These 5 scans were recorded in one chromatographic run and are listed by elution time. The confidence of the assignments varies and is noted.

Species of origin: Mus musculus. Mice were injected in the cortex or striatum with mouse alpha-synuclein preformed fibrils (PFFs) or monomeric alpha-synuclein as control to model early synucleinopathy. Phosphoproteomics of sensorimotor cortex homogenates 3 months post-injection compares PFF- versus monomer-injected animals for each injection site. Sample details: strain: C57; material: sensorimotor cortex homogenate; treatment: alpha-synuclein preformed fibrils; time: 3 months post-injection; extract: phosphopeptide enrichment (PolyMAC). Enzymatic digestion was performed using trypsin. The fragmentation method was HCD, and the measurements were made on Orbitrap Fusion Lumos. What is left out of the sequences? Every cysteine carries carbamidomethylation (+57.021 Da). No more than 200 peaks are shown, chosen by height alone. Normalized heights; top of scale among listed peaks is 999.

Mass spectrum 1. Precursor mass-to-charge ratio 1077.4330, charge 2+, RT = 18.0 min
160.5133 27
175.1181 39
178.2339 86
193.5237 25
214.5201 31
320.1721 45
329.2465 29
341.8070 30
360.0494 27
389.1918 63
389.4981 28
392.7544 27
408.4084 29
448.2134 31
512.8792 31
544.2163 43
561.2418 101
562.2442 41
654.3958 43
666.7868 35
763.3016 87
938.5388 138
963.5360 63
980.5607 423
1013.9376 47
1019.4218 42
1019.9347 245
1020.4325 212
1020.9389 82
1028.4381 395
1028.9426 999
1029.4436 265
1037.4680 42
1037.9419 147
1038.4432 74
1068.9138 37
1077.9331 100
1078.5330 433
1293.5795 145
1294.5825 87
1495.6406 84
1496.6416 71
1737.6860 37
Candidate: RYS(ph)GDSDSSASSAQSGPMGAR
Certainty: probable, 90%
Alternative assignments: nothing close
Bonds covered: 4 of 20
Residues the ladder does not order: R1-Y2, S3-D5, S6-D7, S8-A20
Identified fragments: 1028.44 (precursor-H3PO4 2+), 1293.58 (y14), 561.24 (b5-H3PO4), 763.30 (b7-H3PO4), 1294.58 (y14 13C), 1495.64 (y16), 1496.64 (y16 13C), 389.19 (b3-H3PO4), 320.17 (b2), 562.24 (b5-H3PO4 13C), 175.12 (y1), 1068.91 (precursor-NH3 2+)

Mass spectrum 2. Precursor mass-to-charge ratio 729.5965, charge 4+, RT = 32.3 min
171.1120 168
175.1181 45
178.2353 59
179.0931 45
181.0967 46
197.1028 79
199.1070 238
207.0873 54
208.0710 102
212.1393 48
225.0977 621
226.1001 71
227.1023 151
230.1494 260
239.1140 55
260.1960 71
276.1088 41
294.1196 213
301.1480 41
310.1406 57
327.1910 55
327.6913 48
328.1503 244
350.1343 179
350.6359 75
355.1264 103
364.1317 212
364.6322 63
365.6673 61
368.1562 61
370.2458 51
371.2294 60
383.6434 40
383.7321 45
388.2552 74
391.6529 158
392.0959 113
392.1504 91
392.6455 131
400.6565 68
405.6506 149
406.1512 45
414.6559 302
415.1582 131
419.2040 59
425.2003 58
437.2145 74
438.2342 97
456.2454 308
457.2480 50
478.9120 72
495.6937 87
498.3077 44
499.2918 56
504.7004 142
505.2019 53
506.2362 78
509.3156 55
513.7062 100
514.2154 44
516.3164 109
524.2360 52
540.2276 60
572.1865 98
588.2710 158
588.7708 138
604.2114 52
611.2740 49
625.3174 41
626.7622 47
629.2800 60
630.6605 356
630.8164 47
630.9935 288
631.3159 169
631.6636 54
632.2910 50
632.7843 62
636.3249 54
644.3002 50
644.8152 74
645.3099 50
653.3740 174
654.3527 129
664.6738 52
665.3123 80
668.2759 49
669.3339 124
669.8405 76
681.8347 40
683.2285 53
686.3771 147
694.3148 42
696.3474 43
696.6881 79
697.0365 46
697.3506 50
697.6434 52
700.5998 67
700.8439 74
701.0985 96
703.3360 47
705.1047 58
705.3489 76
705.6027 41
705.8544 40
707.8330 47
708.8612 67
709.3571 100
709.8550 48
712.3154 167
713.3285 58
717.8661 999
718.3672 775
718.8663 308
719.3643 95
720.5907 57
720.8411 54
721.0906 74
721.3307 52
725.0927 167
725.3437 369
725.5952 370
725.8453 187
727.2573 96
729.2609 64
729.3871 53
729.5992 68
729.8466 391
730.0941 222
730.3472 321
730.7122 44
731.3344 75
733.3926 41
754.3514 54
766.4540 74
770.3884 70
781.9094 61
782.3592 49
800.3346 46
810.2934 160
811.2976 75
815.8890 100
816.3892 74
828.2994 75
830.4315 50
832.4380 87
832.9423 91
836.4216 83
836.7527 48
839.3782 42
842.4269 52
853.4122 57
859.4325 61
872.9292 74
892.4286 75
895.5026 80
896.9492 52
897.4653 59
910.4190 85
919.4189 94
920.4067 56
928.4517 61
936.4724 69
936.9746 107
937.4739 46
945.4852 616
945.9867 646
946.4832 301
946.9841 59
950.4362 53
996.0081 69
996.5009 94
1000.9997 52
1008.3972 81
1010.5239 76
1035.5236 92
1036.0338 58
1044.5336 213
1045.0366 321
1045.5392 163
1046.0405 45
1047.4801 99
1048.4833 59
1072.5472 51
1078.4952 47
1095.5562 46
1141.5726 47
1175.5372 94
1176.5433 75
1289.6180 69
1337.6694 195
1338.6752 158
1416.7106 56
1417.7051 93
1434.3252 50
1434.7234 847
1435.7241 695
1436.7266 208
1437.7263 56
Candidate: SHS(ph)PTHTPTPETKPPTEDELHQQIK
Certainty: secure, 99%
Alternative assignments: nothing close
Bonds covered: 19 of 24
Residues the ladder does not order: P4-H6, P15-E17, I24-K25
Identified fragments: 717.87 (y12 2+), 1434.72 (y12), 718.37 (y12 2+ 13C), 1435.72 (y12 13C), 945.99 (y16 2+ 13C), 225.10 (b2), 945.49 (y16 2+), 725.60 (precursor-NH3 4+ 13C), 725.34 (precursor-NH3 4+), 630.66 (y16 3+), 1045.04 (y18 2+ 13C), 456.25 (internal-PETK), 718.87 (y12 2+ 13C2), 414.66 (b7 2+), 946.48 (y16 2+ 13C2), 630.99 (y16 3+ 13C), 230.15 (internal-TK), 328.15 (internal-TPE), 199.11 (internal-PT), 1044.53 (y18 2+), 294.12 (b3-H3PO4), 364.13 (b6 2+), 1436.73 (y12 13C2), 1337.67 (y11), 725.85 (precursor-NH3 4+ 13C2), 653.37 (y5), 171.11 (internal-PT-CO), 725.09 (precursor-H2O 4+), 1045.54 (y18 2+ 13C2), 810.29 (b7-H2O), 1338.68 (y11 13C), 227.10 (internal-PE), 405.65 (b7-H2O 2+), 504.70 (b9-H2O 2+), 415.16 (b7 2+ 13C), 669.33 (y11 2+), 392.10 (b3), 516.32 (y4), 936.97 (y16-NH3 2+), 355.13 (b6-H2O 2+), 513.71 (b9 2+), 709.36 (y12-NH3 2+), 572.19 (b5-H2O), 727.26 (b6), 719.36 (y12 2+ 13C3), 996.50 (y17 2+ 13C), 1417.71 (y12-NH3), 1035.52 (y18-H2O 2+), 832.94 (y14 2+ 13C), 832.44 (y14 2+), 1008.40 (b9-H2O), 895.50 (y7), 696.69 (y18 3+), 197.10 (a2), 669.84 (y11 2+ 13C), 1010.52 (y8), 705.35 (precursor-H3PO4 4+ 13C), 828.30 (b7), 811.30 (b7-H2O 13C), 388.26 (y3), 766.45 (y6), 437.21 (internal-PTHT), 478.91 (y12 3+), 226.10 (b2 13C), 260.20 (y2), 936.47 (y16-H2O 2+), 996.01 (y17 2+), 729.60 (precursor 4+), 708.86 (y12-H2O 2+), 364.63 (b6 2+ 13C), 365.67 (b7-H3PO4 2+), 781.91 (y13 2+), 371.23 (y3-NH3), 629.28 (b6-H3PO4), 540.23 (internal-PPTED), 946.98 (y16 2+ 13C3), 705.10 (precursor-H3PO4 4+), 425.20 (internal-PTPE), 1036.03 (y18-H2O 2+ 13C), 310.14 (internal-TPE-H2O), 1437.73 (y12 13C3), 1416.71 (y12-H2O), 499.29 (y4-NH3), 327.19 (y5 2+), 239.11 (internal-TH), 207.09 (b2-H2O), 505.20 (b9-H2O 2+ 13C), 896.95 (y15 2+), 370.25 (y3-H2O), 457.25 (internal-PETK 13C), 668.28 (b12-H2O 2+), 709.86 (y12-NH3 2+ 13C), 212.14 (internal-TK-H2O), 327.69 (y5 2+ 13C), 707.83 (y24 4+), 181.10 (internal-PT-H2O), 937.47 (y16-NH3 2+ 13C), 1046.04 (y18 2+ 13C3), 383.73 (y6 2+), 406.15 (b7-H2O 2+ 13C), 705.60 (precursor-H3PO4 4+ 13C2), 705.85 (precursor-H3PO4 4+ 13C3)

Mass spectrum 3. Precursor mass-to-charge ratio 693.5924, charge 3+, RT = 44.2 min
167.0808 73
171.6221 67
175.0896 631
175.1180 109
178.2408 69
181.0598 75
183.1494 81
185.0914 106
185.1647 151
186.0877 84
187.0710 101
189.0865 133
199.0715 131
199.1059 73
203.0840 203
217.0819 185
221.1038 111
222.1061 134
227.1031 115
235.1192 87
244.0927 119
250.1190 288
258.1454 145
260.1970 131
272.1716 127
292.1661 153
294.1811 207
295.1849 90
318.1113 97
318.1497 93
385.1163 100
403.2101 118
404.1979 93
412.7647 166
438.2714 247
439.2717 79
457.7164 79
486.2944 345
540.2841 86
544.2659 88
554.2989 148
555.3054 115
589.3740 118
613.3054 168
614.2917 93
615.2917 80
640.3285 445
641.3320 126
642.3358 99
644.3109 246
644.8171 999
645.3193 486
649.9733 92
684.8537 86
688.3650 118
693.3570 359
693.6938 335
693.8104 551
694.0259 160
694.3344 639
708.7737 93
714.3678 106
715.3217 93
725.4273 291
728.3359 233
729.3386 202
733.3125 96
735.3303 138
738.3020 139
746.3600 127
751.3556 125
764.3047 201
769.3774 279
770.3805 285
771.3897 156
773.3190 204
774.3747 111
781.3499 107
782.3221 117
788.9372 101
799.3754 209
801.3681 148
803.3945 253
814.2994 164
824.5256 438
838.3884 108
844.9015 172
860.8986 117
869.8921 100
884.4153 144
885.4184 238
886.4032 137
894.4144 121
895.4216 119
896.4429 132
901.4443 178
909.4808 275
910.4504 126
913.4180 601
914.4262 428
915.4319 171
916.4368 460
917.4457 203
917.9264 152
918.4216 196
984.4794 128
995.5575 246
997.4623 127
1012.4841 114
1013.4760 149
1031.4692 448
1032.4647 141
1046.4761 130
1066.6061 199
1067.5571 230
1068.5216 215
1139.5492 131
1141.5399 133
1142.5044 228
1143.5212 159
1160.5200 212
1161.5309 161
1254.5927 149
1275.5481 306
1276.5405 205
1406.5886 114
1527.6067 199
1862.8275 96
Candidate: MADTSS(ph)MDEDFESDYKK
Certainty: favoured, 75%
Alternative assignments: MADT(ph)SSMDEDFESDYKK (outside chance, 15%); MADTS(ph)SMDEDFESDYKK (outside chance, 10%)
The peaks do not settle the modification site.
Identified fragments under the best match: 175.09 (a2), 916.44 (y7), 1031.47 (y8), 640.33 (y5), 1275.55 (y10), 769.38 (y6), 438.27 (y3), 1142.50 (y9-H2O), 1160.52 (y9), 1276.54 (y10 13C), 203.08 (b2), 917.45 (y7 13C), 1161.53 (y9 13C), 1013.48 (y8-H2O), 1032.46 (y8 13C), 738.30 (y12-H3PO4 2+), 641.33 (y5 13C), 751.36 (y6-H2O), 1406.59 (y11), 642.34 (y5 13C2), 318.11 (b3), 439.27 (y3 13C)

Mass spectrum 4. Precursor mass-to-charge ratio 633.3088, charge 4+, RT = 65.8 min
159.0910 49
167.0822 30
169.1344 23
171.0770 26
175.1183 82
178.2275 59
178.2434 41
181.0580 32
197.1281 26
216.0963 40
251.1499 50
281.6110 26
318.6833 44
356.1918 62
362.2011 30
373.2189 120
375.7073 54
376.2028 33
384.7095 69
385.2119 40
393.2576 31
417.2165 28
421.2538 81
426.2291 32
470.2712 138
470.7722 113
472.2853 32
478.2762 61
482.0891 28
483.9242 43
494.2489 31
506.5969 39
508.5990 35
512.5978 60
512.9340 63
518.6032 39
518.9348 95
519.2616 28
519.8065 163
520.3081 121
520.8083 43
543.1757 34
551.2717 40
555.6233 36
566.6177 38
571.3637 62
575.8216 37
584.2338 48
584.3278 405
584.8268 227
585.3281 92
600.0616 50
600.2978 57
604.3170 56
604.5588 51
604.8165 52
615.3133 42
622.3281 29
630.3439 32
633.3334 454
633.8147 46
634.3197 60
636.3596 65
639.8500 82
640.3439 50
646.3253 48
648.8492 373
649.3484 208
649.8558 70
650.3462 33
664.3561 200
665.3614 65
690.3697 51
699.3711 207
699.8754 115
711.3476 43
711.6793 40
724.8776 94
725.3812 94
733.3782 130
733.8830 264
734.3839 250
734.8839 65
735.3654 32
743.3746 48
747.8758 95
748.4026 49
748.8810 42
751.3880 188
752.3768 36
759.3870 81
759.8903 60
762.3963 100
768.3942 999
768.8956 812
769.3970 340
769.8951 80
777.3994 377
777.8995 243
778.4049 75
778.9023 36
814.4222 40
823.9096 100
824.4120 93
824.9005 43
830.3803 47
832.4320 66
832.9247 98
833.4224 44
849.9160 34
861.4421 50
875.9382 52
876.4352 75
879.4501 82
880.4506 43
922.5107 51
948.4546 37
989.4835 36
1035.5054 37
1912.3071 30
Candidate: GLLHGWSQSS(ph)TEEVPRDVVPTR
Certainty: probable, 85%
Alternative assignments: GLLHGWSQSST(ph)EEVPRDVVPTR (outside chance, 10%)
The peaks do not settle the modification site.
Bonds covered: 13 of 21
Residues the ladder does not order: G1-H4, S9-S10, P15-V18, P20-T21
Identified fragments under the best match: 584.33 (y10 2+), 777.40 (y14-H3PO4 2+), 648.85 (y11 2+), 733.88 (y13-H3PO4 2+), 734.38 (y13-H3PO4 2+ 13C), 777.90 (y14-H3PO4 2+ 13C), 584.83 (y10 2+ 13C), 649.35 (y11 2+ 13C), 699.37 (y12 2+), 664.36 (b6), 751.39 (b7), 519.81 (y9 2+), 470.27 (y8 2+), 733.38 (b7-H2O), 520.31 (y9 2+ 13C), 373.22 (y3), 699.88 (y12 2+ 13C), 470.77 (y8 2+ 13C), 585.33 (y10 2+ 13C2), 639.85 (y11-H2O 2+), 879.45 (b8), 175.12 (y1), 421.25 (b4), 778.40 (y14-H3PO4 2+ 13C2), 649.86 (y11 2+ 13C2), 636.36 (a6), 665.36 (b6 13C), 734.88 (y13-H3PO4 2+ 13C2), 356.19 (y3-NH3), 478.28 (b5), 922.51 (y8-NH3), 690.37 (y12-H2O 2+), 861.44 (b8-H2O), 251.15 (internal-LH), 159.09 (W immonium), 880.45 (b8 13C), 520.81 (y9 2+ 13C2), 216.10 (internal-SQ), 1035.51 (b10-H3PO4), 778.90 (y14-H3PO4 2+ 13C3), 472.29 (y4), 393.26 (a4), 494.25 (internal-LHGW), 197.13 (internal-VP), 169.13 (internal-VP-CO)

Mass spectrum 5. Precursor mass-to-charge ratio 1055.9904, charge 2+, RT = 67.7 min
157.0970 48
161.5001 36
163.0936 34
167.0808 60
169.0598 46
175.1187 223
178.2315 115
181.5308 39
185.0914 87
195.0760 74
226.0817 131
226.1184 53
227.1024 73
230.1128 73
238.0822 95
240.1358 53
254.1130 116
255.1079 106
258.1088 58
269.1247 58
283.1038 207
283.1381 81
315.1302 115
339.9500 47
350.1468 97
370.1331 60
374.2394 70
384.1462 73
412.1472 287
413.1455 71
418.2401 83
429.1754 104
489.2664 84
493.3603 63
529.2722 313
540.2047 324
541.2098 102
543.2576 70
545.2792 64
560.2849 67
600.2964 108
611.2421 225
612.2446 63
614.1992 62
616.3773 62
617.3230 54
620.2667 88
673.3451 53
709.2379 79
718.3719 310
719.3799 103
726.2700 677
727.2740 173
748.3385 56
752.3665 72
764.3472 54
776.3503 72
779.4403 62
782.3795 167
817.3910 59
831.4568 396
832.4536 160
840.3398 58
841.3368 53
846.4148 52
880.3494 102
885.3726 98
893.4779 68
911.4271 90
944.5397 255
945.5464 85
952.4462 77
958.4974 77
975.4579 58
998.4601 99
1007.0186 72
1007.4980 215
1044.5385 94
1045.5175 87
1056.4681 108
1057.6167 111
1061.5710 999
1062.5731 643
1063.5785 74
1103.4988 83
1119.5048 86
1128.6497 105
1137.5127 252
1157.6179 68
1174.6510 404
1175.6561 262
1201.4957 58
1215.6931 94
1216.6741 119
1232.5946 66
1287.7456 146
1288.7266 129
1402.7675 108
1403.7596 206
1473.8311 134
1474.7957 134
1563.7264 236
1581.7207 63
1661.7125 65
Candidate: S(ph)PSQGDEDSALILTQDNLK
Certainty: favoured, 70%
Alternative assignments: SPS(ph)QGDEDSALILTQDNLK (outside chance, 15%)
The peaks do not settle the modification site.
Identified fragments under the best match: 831.46 (y7), 718.37 (y6), 944.54 (y8), 832.45 (y7 13C), 254.11 (b3-H3PO4), 1057.62 (y9), 600.30 (y5-NH3), 719.38 (y6 13C), 1215.69 (y11), 945.55 (y8 13C), 489.27 (y4), 374.24 (y3), 167.08 (b2-H3PO4), 617.32 (y5)